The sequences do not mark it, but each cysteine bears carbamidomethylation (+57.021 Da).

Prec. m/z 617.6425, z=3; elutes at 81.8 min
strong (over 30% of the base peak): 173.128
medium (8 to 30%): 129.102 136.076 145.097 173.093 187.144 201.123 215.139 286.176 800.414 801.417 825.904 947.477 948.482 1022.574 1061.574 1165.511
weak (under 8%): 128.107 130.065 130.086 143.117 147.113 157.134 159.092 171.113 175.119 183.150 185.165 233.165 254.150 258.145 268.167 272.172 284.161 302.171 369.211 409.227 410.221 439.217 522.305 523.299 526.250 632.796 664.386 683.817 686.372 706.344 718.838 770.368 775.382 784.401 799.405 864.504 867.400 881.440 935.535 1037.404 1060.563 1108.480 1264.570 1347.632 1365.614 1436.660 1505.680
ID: not identified

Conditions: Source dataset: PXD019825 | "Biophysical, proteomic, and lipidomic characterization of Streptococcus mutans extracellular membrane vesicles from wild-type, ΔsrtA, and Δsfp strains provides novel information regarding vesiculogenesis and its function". Derived from Streptococcus mutans serotype C. Sample conditions: material: cytoplasmic membrane; medium: Terleckyj defined medium; genotype: sfp deletion. The peptides come from proteins digested with trypsin. Note that the instrument was Q Exactive HF.